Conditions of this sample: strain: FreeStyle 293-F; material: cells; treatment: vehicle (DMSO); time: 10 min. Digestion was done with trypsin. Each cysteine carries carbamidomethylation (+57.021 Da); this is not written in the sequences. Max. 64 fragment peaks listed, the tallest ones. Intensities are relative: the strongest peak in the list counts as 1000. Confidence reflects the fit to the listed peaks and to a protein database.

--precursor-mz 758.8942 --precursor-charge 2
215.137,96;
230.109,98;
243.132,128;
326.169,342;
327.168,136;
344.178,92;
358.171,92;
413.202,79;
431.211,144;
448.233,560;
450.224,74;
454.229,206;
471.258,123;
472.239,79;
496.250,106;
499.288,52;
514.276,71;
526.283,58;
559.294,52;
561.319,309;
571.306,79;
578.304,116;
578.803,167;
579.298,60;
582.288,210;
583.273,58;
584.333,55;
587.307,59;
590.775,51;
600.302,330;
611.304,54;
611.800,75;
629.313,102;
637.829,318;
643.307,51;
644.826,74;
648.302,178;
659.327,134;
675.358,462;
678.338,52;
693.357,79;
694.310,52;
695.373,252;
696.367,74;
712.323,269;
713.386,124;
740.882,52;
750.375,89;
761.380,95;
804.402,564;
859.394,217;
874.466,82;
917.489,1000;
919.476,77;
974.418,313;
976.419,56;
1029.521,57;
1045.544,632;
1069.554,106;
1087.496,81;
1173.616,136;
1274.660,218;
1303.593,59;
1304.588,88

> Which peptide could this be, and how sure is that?
EITQQLENICLR
Confidence in the match: confident, 99%

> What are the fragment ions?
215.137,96 a2;
230.109,98 unassigned;
243.132,128 b2;
326.169,342 b3-H2O;
327.168,136 unassigned;
344.178,92 b3;
358.171,92 TQQ internal;
413.202,79 unassigned;
431.211,144 y3-NH3;
448.233,560 y3;
450.224,74 unassigned;
454.229,206 b4-H2O;
471.258,123 ITQQ internal;
472.239,79 b4;
496.250,106 unassigned;
499.288,52 unassigned;
514.276,71 y8-H2O²⁺;
526.283,58 unassigned;
559.294,52 unassigned;
561.319,309 y4;
571.306,79 unassigned;
578.304,116 y9-H2O²⁺;
578.803,167 unassigned;
579.298,60 unassigned;
582.288,210 b5-H2O;
583.273,58 b5-NH3;
584.333,55 unassigned;
587.307,59 y9²⁺;
590.775,51 unassigned;
600.302,330 b5;
611.304,54 unassigned;
611.800,75 unassigned;
629.313,102 y10-NH3²⁺;
637.829,318 y10²⁺;
643.307,51 unassigned;
644.826,74 unassigned;
648.302,178 unassigned;
659.327,134 unassigned;
675.358,462 y5;
678.338,52 unassigned;
693.357,79 unassigned;
694.310,52 unassigned;
695.373,252 b6-H2O;
696.367,74 unassigned;
712.323,269 unassigned;
713.386,124 b6;
740.882,52 unassigned;
750.375,89 prec-NH3²⁺;
761.380,95 unassigned;
804.402,564 y6;
859.394,217 unassigned;
874.466,82 unassigned;
917.489,1000 y7;
919.476,77 unassigned;
974.418,313 unassigned;
976.419,56 unassigned;
1029.521,57 unassigned;
1045.544,632 y8;
1069.554,106 b9;
1087.496,81 unassigned;
1173.616,136 y9;
1274.660,218 y10;
1303.593,59 unassigned;
1304.588,88 unassigned